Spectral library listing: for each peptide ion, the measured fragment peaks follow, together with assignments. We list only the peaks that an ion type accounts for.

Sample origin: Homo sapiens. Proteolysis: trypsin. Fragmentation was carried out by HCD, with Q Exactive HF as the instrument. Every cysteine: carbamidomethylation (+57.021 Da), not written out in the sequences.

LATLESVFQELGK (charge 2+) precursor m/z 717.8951
- 101.071(303) [immonium Q]
- 102.055(275) [immonium E]
- 120.081(999) [immonium F]
- 129.102(643) [y1-H2O]
- 157.133(447) [a2]
- 185.128(520) [b2]
- 204.133(360) [y2]
- 268.163(444) [b3-H2O]
- 286.175(552) [b3]
- 317.217(231) [y3]
- 446.259(239) [y4]
- 574.320(184) [y5]
- 721.388(670) [y6]
- 820.453(250) [y7]
- 907.487(768) [y8]
- 1036.531(702) [y9]
Assignment confidence: 99%